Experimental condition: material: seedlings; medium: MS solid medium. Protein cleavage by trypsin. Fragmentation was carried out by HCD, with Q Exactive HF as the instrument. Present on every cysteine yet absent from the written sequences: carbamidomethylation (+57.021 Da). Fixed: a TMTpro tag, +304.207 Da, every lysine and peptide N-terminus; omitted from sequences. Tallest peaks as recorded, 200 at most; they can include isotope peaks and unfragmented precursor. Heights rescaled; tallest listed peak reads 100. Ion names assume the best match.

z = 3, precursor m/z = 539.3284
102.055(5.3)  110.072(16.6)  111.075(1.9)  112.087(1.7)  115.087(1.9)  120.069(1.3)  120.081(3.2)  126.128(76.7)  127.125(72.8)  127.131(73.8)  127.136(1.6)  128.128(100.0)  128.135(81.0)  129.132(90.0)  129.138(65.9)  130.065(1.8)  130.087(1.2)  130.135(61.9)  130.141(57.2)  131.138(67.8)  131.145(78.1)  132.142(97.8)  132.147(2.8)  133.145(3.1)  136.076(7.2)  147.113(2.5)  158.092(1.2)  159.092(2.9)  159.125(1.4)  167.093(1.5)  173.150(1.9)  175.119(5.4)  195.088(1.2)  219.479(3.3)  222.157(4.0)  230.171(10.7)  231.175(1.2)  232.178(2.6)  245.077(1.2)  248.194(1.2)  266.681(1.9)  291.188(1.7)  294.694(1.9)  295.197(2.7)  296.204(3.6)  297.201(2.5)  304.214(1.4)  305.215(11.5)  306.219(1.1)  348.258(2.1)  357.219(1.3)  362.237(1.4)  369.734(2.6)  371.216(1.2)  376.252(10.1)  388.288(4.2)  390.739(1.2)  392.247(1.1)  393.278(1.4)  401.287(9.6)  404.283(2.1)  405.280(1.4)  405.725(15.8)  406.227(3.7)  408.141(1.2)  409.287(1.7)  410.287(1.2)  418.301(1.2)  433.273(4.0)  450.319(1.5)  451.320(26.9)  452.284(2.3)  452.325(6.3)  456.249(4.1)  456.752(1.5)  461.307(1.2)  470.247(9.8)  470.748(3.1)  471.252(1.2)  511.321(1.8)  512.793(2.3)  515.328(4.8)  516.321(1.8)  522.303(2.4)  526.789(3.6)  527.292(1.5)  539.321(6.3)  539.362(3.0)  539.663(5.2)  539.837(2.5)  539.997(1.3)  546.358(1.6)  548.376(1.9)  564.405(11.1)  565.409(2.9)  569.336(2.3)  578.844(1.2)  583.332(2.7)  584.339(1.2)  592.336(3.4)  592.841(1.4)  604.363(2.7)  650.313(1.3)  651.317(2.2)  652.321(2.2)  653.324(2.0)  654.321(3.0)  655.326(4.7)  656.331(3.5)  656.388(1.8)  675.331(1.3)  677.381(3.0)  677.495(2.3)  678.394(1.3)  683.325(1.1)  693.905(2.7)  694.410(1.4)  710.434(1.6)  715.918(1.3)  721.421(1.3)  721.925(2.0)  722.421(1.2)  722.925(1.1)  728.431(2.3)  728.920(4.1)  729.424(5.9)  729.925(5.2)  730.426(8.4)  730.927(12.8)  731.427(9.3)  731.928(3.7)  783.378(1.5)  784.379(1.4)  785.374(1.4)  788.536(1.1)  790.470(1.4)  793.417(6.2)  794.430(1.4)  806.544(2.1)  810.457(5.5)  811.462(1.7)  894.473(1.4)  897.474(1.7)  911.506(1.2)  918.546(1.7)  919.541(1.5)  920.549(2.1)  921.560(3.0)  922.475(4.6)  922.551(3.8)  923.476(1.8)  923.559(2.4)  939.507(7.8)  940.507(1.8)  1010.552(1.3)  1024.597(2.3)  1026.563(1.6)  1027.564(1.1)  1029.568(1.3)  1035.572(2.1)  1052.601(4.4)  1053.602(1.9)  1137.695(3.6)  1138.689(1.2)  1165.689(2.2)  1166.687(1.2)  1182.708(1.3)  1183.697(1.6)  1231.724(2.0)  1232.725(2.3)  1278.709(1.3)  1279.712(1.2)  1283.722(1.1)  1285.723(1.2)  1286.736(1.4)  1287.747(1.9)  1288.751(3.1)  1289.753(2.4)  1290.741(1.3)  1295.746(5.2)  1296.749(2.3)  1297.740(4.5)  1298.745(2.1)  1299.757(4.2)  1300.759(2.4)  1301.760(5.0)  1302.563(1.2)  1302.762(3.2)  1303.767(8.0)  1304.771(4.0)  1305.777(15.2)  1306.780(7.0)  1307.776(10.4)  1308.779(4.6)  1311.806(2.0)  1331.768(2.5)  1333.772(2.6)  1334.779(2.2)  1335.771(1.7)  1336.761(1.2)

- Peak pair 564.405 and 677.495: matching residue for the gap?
  The interval measures 113.090 and matches leucine or isoleucine (L/I), residue mass 113.084.

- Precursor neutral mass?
  Taking the proton mass 1.00728 off the m/z and then multiplying by 3 gives 1614.963 Da.

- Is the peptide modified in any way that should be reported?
  No reportable modification.

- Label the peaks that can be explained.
  y1 = 451.320; y2 = 564.405; y3 = 677.495; y5 = 921.560; b1 = 376.252; b2^2 = 266.681; b4^2 = 405.725; b5^2 = 470.247; b6^2 = 526.789; b7^2 = 583.332; b2-NH3 = 515.328; b3-NH3 = 678.394; b4-NH3 = 793.417; a1 = 348.258; int. YDE = 408.141; Imm-E = 102.055; Imm-R-NH3 = 112.087; Imm-Y = 136.076; cleaved tag = 305.215; tag reporter = 126.128; tag reporter = 127.125; tag reporter = 127.131; tag reporter = 127.136; tag reporter = 128.128; tag reporter = 128.135; tag reporter = 129.132; tag reporter = 129.138; tag reporter = 130.135; tag reporter = 130.141; tag reporter = 131.138; tag reporter = 131.145; tag reporter = 132.142; tag reporter = 132.147; tag reporter = 133.145; cleaved tag iso1 = 306.219; b4^2 iso1 = 406.227; y1 iso1 = 452.325; b5^2 iso1 = 470.748; b5^2 iso2 = 471.252; b6^2 iso1 = 527.292; y2 iso1 = 565.409

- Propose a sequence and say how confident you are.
  ARYDEIIK, near certain

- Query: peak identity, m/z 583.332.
  It is b7^2 at m/z 583.332: the first 7 residues (ARYDEII), charge 2+.

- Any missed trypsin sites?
  After R2; 1 in total.